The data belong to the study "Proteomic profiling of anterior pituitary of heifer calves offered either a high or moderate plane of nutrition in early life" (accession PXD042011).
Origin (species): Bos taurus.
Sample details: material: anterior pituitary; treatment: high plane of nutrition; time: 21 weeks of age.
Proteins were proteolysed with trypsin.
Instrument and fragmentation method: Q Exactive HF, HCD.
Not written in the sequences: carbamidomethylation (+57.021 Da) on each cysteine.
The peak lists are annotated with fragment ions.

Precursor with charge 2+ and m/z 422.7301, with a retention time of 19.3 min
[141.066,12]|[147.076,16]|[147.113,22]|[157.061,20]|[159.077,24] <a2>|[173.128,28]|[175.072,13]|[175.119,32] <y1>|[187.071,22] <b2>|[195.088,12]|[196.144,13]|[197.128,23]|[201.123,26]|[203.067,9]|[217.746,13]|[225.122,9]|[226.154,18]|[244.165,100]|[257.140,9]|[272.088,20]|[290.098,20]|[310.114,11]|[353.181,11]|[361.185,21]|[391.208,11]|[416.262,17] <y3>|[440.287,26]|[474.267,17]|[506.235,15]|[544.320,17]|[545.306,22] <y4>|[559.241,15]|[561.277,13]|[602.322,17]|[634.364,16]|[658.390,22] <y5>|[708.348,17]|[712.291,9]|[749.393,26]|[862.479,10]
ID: GELEIQR
Assignment confidence: 0.65
Next best: GELEQLR, 0.25
More than one sequence is compatible with the scan.
Precursor neutral mass: 843.446 Da
Probably co-isolated: ISSDLDGHPVPK [z=3] - y1 147.113, b2 201.123, y2 244.165, y4 440.287, y6 634.364, y7 749.393, y8 862.479